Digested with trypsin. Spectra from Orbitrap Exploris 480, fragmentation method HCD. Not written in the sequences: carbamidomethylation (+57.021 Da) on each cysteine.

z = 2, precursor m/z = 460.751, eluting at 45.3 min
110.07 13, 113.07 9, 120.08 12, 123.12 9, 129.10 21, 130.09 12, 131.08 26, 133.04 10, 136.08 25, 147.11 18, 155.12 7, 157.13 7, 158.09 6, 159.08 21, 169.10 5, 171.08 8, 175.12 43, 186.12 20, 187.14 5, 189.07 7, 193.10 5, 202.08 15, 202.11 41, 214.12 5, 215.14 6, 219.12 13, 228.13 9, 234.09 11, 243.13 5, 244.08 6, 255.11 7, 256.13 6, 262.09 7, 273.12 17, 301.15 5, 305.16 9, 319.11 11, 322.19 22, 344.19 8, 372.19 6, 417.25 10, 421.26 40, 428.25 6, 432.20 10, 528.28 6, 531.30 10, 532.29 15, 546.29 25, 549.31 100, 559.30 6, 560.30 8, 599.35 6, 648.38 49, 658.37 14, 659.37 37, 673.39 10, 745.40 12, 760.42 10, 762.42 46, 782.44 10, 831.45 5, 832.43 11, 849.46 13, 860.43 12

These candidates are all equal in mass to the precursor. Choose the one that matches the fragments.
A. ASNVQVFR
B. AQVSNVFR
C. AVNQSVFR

A
Count the b and y ions that match: 10 for A, 4 for B and 4 for C.

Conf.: 99%
Annotation:
120.08  imm F
131.08  a(2)
158.09  y(1)-17
159.08  b(2)
175.12  y(1)
186.12  NV-28 internal
202.08  SN internal
214.12  NV internal
228.13  VQ internal
255.11  b(3)-18
273.12  b(3)
301.15  SNV internal
305.16  y(2)-17
322.19  y(2)
344.19  a(4)
372.19  b(4)
421.26  y(3)
531.30  y(4)-18
532.29  y(4)-17
549.31  y(4)
648.38  y(5)
745.40  y(6)-17
762.42  y(6)
831.45  y(7)-18
832.43  y(7)-17
849.46  y(7)